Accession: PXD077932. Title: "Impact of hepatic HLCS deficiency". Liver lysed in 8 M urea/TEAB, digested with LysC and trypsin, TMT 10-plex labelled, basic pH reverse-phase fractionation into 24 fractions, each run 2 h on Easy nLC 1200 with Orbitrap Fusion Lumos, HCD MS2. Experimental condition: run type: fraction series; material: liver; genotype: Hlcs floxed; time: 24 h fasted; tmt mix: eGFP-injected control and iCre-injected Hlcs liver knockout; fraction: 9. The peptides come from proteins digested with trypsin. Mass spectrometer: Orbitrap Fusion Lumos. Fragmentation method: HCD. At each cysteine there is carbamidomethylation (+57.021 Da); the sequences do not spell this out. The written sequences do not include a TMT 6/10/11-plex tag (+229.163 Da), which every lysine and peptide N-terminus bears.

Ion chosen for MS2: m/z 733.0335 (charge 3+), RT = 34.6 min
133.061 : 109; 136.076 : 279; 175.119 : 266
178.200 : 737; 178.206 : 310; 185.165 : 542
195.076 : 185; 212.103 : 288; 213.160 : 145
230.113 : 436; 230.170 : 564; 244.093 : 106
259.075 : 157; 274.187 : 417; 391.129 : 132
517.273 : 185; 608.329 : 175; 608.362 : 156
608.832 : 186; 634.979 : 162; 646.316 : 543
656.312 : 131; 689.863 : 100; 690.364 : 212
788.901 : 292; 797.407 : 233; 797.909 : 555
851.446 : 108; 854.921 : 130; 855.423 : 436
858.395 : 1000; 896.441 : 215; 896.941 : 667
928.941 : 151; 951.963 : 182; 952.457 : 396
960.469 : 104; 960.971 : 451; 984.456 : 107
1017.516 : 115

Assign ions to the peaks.
y1 (175.119), y2 (274.187), y4 (517.273), y5 (646.316), y7 (858.395), y8++ (608.329), y9++ (689.863), y11++ (797.407), y12++ (854.921), y11-NH3++ (788.901), int(SYK) (608.362), immonium Y (136.076), tag ion (230.170), y8++ iso1 (608.832)

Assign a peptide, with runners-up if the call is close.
{"QMDQSYKPDENEVR": "99%"}

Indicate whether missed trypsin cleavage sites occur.
No missed cleavages.